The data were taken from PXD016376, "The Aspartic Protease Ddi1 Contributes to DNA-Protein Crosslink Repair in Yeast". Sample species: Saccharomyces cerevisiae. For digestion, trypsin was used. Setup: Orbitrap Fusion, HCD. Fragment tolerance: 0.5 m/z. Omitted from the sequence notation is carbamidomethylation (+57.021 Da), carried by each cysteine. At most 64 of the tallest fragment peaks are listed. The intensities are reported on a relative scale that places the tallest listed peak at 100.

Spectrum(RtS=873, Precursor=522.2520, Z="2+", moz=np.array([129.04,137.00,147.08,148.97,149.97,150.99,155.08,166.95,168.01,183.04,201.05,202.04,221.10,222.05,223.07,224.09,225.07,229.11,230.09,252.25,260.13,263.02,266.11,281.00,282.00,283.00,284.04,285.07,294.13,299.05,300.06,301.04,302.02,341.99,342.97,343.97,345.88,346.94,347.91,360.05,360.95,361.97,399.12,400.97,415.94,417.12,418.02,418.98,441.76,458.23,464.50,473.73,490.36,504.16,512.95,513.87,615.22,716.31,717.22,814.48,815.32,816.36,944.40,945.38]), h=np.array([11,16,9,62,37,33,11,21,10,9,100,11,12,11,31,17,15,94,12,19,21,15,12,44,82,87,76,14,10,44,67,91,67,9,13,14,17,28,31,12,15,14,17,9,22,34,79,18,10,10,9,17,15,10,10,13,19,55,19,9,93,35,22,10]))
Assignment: VEVTSEDEK[+8.0142] (0.99)
Elemental formula: C36[13C]6H70N8[15N]2O20 | Calculated monoisotopic mass: 1042.4910 Da | Precursor mass error: -1.5 ppm | From protein: 3-isopropylmalate dehydratase (LEU1, P07264) | Species: Saccharomyces cerevisiae | Measured neutral mass: 1042.489 Da
Peak assignments: 155.08 y1, 399.12 y3, 615.22 y5, 716.31 y6, 815.32 y7, 944.40 y8, 229.11 b2, 137.00 y1-H2O, 266.11 y2-H2O, 201.05 a2, 300.06 a3, 717.22 y6 isotope, 816.36 y7 isotope, 945.38 y8 isotope